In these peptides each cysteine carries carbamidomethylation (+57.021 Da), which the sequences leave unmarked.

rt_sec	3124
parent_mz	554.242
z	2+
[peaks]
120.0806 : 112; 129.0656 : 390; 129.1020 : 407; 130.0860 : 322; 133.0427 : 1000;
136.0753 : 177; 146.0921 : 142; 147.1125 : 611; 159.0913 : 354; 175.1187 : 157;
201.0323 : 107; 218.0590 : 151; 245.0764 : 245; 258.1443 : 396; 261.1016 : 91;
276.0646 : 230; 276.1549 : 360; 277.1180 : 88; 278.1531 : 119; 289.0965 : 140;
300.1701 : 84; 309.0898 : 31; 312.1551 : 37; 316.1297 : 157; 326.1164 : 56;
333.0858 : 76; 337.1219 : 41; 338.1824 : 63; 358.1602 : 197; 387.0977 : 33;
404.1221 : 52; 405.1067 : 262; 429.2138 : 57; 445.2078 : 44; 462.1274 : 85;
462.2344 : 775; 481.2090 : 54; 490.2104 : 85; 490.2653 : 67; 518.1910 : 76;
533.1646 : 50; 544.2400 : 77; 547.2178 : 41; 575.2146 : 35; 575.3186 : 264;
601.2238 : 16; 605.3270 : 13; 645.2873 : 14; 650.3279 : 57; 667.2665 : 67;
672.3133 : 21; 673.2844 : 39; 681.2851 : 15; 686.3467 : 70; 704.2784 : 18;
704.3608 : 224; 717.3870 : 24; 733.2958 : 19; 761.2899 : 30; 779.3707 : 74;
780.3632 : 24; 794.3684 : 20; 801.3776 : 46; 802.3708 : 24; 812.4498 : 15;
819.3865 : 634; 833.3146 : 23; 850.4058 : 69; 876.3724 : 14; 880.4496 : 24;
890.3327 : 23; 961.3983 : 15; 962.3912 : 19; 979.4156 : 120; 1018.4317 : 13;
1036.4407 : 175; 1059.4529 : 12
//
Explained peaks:
y1: 147.1125
y2: 276.1549
y3: 462.2344
y4: 575.3186
y5: 704.3608
y6: 819.3865
y7: 979.4156
y7^2: 490.2104
y8: 1036.4407
b2: 129.0656
b3: 289.0965
b4: 404.1221
b5: 533.1646
y1-18: 129.1020
y1-17: 130.0860
y2-18: 258.1443
y3-17: 445.2078
y5-18: 686.3467
y6-18: 801.3776
y7-18: 961.3983
y7-17: 962.3912
y7-18^2: 481.2090
y8-18: 1018.4317
a3: 261.1016
GC internal: 218.0590
DE internal: 245.0764
CD internal: 276.0646
IW internal: 300.1701
WE internal: 316.1297
GCD internal: 333.0858
DEI internal: 358.1602
CDE-18 internal: 387.0977
CDE internal: 405.1067
EIW internal: 429.2138
GCDE internal: 462.1274
CDEI internal: 518.1910
DEIW internal: 544.2400
immonium C(cam): 133.0427
immonium W: 159.0913
Sequences that fit:
  AGCDEIWEK | 0.99
Mods: only the fixed ones | Theoretical neutral mass: 1106.4703 Da | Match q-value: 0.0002 | Precursor neutral mass: 1106.469 Da

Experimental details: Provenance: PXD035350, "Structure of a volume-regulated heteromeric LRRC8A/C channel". Species listed for the study: Homo sapiens and Mus musculus. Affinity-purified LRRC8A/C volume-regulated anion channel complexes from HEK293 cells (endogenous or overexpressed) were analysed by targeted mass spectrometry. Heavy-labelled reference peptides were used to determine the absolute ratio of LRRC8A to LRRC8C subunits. Affinity-purified complexes digested with iST kit, heavy peptides spiked in; nanoUPLC C18 column, 60 min gradient, Orbitrap Exploris 480 in PRM mode and DDA. The protein sample was treated with trypsin for digestion. Acquisition instrument: Orbitrap Exploris 480.